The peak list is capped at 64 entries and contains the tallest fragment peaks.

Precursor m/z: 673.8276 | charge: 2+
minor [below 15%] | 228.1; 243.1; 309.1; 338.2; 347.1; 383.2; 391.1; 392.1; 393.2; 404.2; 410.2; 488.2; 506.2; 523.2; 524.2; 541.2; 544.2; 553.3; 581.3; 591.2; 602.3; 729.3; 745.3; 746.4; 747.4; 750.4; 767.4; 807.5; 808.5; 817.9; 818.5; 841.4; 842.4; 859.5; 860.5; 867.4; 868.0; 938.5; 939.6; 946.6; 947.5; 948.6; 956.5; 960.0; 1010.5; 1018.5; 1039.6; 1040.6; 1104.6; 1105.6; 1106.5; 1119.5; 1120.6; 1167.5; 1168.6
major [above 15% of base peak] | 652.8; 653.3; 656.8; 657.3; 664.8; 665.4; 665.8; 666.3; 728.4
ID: NLYDLPPEEEK
Match confidence: 0.90
Modified residues: none
Elemental formula: C60H91N13O22
Theoretical neutral mass: 1345.6402 Da
Error: +0.4 ppm
Bonds covered: 4 of 10
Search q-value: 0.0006
Order not fixed by the main ion series: N1-L2, P6-K11
Annotation: 228.1 is b2, 391.1 is b3, 488.2 is b4-H2O, 506.2 is b4, 602.3 is b5-NH3, 664.8 is precursor-H2O 2+, 728.4 is y6, 729.3 is y6 isotope, 841.4 is y7, 938.5 is y8-H2O, 956.5 is y8, 1119.5 is y9, 1120.6 is y9 isotope

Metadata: Digestion enzyme: trypsin. Acquisition instrument: LTQ Orbitrap Elite. The fragment scans are low resolution (about ±0.5 m/z).